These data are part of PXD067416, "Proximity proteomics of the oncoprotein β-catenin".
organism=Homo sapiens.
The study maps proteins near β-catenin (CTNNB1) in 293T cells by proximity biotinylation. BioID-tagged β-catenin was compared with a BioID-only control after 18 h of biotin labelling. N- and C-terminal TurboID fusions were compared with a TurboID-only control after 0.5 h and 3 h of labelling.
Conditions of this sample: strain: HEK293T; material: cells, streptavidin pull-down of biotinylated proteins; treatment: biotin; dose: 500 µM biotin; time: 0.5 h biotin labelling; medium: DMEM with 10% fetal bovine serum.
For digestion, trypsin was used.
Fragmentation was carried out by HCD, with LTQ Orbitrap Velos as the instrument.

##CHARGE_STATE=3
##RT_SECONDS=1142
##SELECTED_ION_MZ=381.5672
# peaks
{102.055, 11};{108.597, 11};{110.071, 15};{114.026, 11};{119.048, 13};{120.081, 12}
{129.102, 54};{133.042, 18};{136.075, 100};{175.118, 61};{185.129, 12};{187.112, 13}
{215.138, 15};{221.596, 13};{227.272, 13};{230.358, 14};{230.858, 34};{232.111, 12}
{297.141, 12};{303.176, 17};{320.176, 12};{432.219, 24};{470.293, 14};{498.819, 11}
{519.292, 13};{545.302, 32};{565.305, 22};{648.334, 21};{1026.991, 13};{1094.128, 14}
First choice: KLDKLIEQR - 0.99
Modifications: none; Molecular formula: C50H91N15O15; Monoisotopic mass: 1141.6819 Da; Share of listed intensity explained: 23%; Species: Homo sapiens
Marked peaks: imm E at 102.06, y1 at 175.12, y2 at 303.18, y3 at 432.22, y4 at 545.30